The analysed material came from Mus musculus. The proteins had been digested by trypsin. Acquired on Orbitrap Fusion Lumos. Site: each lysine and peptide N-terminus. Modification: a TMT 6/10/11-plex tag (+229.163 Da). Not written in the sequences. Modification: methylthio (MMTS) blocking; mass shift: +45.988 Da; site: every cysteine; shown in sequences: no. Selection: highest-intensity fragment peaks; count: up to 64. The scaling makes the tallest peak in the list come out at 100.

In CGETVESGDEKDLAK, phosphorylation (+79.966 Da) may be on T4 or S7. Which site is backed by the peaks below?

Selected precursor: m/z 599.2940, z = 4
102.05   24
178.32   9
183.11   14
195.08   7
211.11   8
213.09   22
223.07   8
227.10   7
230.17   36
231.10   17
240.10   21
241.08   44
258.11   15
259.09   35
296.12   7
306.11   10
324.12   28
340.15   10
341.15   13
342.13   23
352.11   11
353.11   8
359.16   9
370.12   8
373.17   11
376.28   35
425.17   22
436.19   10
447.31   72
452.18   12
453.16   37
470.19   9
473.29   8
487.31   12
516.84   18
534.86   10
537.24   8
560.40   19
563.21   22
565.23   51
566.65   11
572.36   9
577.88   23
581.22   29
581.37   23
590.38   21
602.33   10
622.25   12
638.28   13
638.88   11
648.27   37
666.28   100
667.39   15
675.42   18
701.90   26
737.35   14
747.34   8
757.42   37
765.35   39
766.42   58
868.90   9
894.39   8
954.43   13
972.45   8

site: S7 | peptide: CGETVES(ph)GDEKDLAK. Compatible with b4 at 666.28, b5 at 765.35 and b6 at 894.39: S7. Not compatible: T4.

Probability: 99%
Fragment ions: b4 (666.28) | y2 (447.31) | y10-H3PO4(2+) (766.42) | b3 (565.23) | b5 (765.35) | b4-H2O (648.27) | whole tag (230.17) | y1 (376.28) | y9-H3PO4(2+) (701.90) | imm. E (102.05) | y6(2+) (581.37) | int(ET-H2O) (213.09) | y3 (560.40) | y4 (675.42) | y5(2+) (516.84) | int(ET) (231.10) | y8(2+) (667.39) | a5 (737.35) | a4 (638.28) | int(EK) (487.31) | y7(2+) (638.88) | int(DEK) (602.33) | b2 (436.19) | b12-H3PO4(2+) (868.90) | y6-H2O(2+) (572.36) | b5-H2O (747.34) | int(KD) (473.29) | b6 (894.39) | a3 (537.24)